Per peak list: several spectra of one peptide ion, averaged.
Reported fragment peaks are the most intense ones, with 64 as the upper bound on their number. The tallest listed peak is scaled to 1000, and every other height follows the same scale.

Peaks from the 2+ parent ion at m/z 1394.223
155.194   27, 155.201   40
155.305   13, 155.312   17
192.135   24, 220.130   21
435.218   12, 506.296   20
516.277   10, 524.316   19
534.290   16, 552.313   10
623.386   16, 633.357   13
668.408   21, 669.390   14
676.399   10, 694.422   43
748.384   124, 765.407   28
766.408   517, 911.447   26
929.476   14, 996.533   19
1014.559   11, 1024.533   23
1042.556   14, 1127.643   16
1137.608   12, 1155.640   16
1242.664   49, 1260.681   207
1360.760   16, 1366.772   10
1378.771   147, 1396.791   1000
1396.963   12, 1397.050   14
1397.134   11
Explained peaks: 1396.791: y12, 1014.559: y9-17, 1378.771: y12-18
Proposed peptides:
- IGSDAYNQGLSERR[+10.0083]AQSVVDYLISK[+8.0142] (prob. 0.60)
- none of these (prob. 0.40)

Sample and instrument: The material is from Escherichia coli. Fragmentation mode: HCD.